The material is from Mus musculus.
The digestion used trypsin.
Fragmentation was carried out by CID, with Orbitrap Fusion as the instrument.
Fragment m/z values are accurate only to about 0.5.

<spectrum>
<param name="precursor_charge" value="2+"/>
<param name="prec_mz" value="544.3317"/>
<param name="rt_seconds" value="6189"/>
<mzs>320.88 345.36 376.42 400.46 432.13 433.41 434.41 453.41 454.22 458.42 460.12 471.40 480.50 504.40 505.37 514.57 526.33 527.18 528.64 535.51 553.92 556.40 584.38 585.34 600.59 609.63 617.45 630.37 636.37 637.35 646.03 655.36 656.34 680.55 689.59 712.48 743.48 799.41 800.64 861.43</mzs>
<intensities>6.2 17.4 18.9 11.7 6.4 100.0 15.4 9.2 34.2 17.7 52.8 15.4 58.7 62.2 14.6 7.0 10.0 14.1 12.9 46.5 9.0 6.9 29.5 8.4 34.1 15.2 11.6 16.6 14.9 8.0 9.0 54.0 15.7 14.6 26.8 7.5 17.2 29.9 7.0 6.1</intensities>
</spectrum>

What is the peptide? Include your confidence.
LLDELAGK(+229.16)
Chance of being right: 99%
Lower-ranked matches: nothing close

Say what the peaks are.
y1 376.42; y2 433.41; y2 M+1 434.41; b4-H2O 453.41; b4 471.40; y3 504.40; y3 M+1 505.37; precursor-H2O++ 535.51; a5 556.40; b5 584.38; b5 M+1 585.34; y4 617.45; b6 655.36; b6 M+1 656.34; b7 712.48; y6 861.43

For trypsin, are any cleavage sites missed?
The peptide contains none.

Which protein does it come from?
Laminin subunit beta-1 (Lamb1, P02469), residues 1377 to 1384.

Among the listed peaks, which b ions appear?
b4, b5, b6 and b7.

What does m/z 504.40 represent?
Ion: y3. m/z: 504.40. Corresponds to the last 3 residues (AGK), charge 1+.